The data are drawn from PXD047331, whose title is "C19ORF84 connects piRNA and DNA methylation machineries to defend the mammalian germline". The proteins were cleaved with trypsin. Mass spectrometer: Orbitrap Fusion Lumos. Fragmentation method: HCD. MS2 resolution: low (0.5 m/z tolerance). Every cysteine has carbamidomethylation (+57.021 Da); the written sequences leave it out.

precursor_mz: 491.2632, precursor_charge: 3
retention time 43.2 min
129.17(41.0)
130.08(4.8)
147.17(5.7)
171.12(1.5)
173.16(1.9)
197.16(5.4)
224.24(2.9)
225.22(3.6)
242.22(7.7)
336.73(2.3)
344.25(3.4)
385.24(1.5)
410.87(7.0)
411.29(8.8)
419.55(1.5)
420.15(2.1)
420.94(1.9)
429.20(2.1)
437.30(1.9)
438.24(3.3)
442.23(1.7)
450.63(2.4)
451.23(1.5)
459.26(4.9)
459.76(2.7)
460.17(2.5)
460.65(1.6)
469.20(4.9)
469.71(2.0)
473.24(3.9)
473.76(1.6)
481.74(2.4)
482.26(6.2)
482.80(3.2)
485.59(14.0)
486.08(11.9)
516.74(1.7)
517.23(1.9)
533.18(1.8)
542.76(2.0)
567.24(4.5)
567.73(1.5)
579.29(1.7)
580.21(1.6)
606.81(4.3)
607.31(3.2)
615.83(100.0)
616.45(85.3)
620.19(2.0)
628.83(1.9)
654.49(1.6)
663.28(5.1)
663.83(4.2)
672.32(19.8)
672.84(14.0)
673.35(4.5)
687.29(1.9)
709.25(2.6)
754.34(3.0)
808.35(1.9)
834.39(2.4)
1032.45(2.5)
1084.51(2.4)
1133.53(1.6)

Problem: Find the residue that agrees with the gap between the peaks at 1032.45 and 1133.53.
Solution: A residue mass of 101.05, that of threonine (T), matches the observed gap of 101.08.

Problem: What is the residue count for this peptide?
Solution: A total of 13 residues.

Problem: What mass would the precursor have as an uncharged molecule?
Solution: 1470.768 Da, where the mass equals 3 times (m/z − 1.00728).

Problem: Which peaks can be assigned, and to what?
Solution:
615.83: y11(2+)
129.17: y1-H2O
672.32: y12(2+)
485.59: precursor-H2O(3+)
411.29: y11(3+)
242.22: b2
147.17: y1
567.24: y10(2+)
473.24: y8(2+)
225.22: b2-NH3
344.25: y6(2+)
1032.45: y9
1133.53: y10

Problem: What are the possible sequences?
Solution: KLPTSEEERSPAK
Match probability: 0.99

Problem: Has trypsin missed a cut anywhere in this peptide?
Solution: Yes: after K1 and R9 (2 in all).